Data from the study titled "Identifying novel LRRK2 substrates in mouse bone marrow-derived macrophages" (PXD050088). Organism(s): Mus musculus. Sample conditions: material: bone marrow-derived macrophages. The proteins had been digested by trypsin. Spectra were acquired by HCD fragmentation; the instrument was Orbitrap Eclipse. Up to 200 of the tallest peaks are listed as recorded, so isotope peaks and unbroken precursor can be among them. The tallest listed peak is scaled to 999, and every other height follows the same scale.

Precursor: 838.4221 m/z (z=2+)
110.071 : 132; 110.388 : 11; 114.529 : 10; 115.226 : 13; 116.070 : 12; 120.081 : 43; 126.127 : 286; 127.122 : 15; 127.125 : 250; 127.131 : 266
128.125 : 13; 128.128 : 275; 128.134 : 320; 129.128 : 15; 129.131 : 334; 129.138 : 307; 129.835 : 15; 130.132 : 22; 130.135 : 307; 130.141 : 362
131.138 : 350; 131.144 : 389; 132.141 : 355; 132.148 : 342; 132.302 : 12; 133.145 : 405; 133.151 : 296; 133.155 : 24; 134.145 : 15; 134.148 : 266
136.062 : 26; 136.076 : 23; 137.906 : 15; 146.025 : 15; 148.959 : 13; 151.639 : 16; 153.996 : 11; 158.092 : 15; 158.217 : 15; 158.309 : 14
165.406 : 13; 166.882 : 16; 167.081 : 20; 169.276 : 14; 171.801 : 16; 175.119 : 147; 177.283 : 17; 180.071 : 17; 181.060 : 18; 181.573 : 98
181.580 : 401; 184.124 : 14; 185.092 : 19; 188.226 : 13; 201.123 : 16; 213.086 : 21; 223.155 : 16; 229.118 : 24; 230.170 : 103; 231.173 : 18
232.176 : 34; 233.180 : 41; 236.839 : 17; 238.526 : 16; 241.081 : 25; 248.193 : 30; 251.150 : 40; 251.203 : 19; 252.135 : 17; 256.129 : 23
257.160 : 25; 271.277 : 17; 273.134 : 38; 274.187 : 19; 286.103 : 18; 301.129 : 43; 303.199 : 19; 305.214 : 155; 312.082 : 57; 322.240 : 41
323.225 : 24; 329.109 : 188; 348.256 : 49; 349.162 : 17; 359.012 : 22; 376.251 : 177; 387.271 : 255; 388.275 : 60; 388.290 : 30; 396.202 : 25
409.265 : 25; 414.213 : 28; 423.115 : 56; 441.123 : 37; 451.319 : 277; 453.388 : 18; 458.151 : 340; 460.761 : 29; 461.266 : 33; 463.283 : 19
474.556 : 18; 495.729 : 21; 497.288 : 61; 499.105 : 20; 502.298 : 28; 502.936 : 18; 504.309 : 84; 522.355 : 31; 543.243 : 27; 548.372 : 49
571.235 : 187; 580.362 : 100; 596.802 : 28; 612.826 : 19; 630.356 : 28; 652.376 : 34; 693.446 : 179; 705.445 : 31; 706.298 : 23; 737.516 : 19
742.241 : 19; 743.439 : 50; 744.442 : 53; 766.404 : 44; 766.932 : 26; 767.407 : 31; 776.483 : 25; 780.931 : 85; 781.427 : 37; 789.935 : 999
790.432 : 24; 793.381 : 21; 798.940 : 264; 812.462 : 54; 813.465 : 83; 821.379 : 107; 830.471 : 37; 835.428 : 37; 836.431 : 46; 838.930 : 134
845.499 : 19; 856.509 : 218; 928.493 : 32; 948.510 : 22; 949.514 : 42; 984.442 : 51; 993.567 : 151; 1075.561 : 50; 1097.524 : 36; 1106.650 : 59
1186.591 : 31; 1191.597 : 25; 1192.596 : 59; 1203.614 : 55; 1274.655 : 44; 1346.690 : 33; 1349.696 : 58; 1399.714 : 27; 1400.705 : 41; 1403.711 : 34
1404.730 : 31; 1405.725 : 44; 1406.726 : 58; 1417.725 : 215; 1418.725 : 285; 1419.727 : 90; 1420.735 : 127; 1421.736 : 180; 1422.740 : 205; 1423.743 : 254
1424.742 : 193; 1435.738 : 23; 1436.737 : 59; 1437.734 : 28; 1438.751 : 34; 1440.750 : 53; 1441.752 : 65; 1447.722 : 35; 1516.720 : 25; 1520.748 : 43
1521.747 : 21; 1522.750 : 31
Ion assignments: 175.12 -> y1; 274.19 -> y2; 387.27 -> y3; 502.30 -> y4; 630.36 -> y5; 743.44 -> y6; 376.25 -> b1; 504.31 -> b2; 766.40 -> b4; 158.09 -> y1-NH3; 257.16 -> y2-NH3; 812.46 -> y7-H3PO4; 835.43 -> b5-H3PO4; 948.51 -> b6-H3PO4; 1191.60 -> b8-H3PO4; 348.26 -> a1; 120.08 -> Imm-F; 305.21 -> intact tag; 126.13 -> reporter; 127.12 -> reporter; 127.13 -> reporter; 127.13 -> reporter; 128.13 -> reporter; 128.13 -> reporter; 128.13 -> reporter; 129.13 -> reporter; 129.13 -> reporter; 129.14 -> reporter; 130.13 -> reporter; 130.14 -> reporter; 130.14 -> reporter; 131.14 -> reporter; 131.14 -> reporter; 132.14 -> reporter; 132.15 -> reporter; 133.15 -> reporter; 133.15 -> reporter; 133.16 -> reporter; 134.15 -> reporter; 134.15 -> reporter; 388.28 -> y3 13C; 767.41 -> b4 13C
Ranked matches:
1. [TMTpro]-AQFDS[Phospho]IQDLVR (prob. 90%)
Mass error: -0.4 ppm
Bond coverage: 9 of 10
From protein: Tyrosine-protein kinase Fgr (Fgr, P14234)
Precursor neutral mass: 1674.830 Da